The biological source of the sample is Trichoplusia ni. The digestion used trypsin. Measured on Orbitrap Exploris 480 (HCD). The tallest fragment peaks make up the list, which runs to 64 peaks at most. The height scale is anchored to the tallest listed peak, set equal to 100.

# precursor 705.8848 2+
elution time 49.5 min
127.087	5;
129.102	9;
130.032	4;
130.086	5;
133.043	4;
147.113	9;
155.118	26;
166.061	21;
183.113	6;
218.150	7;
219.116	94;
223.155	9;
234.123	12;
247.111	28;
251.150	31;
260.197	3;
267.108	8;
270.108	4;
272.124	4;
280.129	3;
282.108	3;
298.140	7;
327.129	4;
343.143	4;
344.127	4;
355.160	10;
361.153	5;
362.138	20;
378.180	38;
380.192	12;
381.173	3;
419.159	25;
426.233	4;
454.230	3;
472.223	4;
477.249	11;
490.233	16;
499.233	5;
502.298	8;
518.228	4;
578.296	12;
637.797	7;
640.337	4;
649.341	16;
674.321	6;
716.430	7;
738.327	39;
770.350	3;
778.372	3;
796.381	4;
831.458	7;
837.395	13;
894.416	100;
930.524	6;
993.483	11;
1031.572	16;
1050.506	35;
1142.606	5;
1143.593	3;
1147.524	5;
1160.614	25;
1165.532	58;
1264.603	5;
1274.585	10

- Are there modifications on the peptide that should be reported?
  None.

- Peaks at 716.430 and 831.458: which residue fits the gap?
  The separation is 115.028, consistent with aspartate (D) at residue mass 115.027.

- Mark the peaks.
  129.102 is y1-H2O, 130.086 is y1-NH3, 147.113 is y1, 223.155 is a2, 251.150 is b2, 260.197 is y2, 380.192 is b3, 502.298 is y4, 640.337 is y11-H2O^2+, 649.341 is y11^2+, 716.430 is y6, 778.372 is b7-H2O, 796.381 is b7, 831.458 is y7, 930.524 is y8, 1031.572 is y9, 1142.606 is y10-H2O, 1143.593 is y10-NH3, 1160.614 is y10

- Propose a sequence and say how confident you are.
  1) IHETVDTINQLK [99%]

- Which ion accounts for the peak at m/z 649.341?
  The ion y11^2+ accounts for m/z 649.341: the last 11 residues (HETVDTINQLK), charge 2+.

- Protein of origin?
  Brahma-associated protein of 60 kDa isoform X1 (LOC113508807, A0A7E5X4V9), residues 459 to 470.

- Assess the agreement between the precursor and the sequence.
  The calculated m/z is 705.8830, so the error is +2.6 ppm.